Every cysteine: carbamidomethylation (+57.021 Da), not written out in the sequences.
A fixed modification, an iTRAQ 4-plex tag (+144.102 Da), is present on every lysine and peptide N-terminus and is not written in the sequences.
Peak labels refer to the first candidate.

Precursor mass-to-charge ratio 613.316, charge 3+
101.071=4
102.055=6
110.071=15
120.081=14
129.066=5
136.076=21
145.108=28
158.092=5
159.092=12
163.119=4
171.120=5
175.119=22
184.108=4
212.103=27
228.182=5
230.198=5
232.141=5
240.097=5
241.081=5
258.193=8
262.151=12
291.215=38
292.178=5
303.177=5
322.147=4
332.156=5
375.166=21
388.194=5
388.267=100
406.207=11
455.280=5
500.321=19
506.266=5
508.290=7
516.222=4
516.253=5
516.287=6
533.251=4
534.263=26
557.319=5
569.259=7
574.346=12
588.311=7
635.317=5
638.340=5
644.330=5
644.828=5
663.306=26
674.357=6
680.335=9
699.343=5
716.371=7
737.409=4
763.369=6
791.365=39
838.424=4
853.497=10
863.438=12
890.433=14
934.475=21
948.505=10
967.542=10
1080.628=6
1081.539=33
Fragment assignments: {"291.22": "y1", "388.27": "y2", "574.35": "y3", "737.41": "y4", "948.51": "y6", "232.14": "b1", "406.21": "b3", "534.26": "b4", "663.31": "b5", "791.37": "b6", "890.43": "b7", "557.32": "y3-NH3", "644.33": "y9-NH3(2+)", "388.19": "b3-H2O", "516.25": "b4-H2O", "506.27": "a4", "763.37": "a6", "184.11": "internal-PN-CO", "212.10": "internal-PN", "375.17": "internal-PNY", "101.07": "immonium Q", "102.06": "immonium E", "136.08": "immonium Y", "159.09": "immonium W", "145.11": "whole tag", "644.83": "y9-NH3(2+) 13C"}
Best hit: SSSQEQVPNYWPK
ID confidence: very strong
PTMs: only the fixed ones | Molecular formula: C77[13C]6H124N20[15N]2O25 | Theoretical neutral mass: 1836.9250 Da | Share of listed intensity explained: 58% | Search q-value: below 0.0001 | From protein: Fibrous sheath-interacting protein 2 (Fsip2, A2ARZ3) | Location: 1019-1031 | Species: Mus musculus

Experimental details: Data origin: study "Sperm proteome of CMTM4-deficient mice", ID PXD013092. The sample was sourced from Mus musculus. Sample details: material: sperm; itraq mix: Cmtm4 knockout and wild type. Digestion was done with trypsin. Analysis was carried out on Q Exactive.